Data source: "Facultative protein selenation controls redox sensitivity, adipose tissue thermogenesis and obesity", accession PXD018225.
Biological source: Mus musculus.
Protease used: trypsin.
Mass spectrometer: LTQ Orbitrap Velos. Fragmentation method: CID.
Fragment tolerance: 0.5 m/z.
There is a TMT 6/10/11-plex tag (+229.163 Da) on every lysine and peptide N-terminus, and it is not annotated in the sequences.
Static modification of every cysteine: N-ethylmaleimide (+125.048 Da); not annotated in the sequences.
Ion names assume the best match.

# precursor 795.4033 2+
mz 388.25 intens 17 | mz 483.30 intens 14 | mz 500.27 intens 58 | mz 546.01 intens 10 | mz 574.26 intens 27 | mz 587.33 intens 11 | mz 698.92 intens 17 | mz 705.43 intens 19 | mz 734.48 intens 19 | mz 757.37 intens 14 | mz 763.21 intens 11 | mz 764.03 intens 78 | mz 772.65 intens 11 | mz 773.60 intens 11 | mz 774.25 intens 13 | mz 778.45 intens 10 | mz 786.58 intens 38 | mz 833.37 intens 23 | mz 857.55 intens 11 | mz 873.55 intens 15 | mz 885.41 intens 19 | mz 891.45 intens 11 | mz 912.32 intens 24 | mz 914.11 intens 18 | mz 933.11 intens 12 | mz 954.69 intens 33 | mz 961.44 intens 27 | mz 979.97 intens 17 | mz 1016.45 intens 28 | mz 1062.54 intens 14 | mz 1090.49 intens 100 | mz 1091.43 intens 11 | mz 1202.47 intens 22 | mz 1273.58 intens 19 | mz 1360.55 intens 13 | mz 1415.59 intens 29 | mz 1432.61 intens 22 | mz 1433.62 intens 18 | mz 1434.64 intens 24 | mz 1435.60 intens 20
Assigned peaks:
500.27,y4
757.37,y6 +QE
885.41,y7 +Q
1016.45,y8 +M
1202.47,y9 +W
1273.58,y10 +A
388.25,b2 +SA
574.26,b3 +W
705.43,b4 +M
833.37,b5 +Q
961.44,b6 +Q
1090.49,b7 +E
1415.59,b10 +PVE
483.30,y4-NH3
1062.54,a7
786.58,p-H2O(2+)
1091.43,b7 M+1
Suggested sequence: SAWMQQEPVER, probability 99%
Mods: only the fixed ones; Cleavages seen: 8 of 10; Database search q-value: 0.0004; Protein: Ribosome biogenesis protein BOP1 (Bop1, P97452); Protein positions: 314-324; Organism: Mus musculus; Order not fixed by the main ion series: P8-E10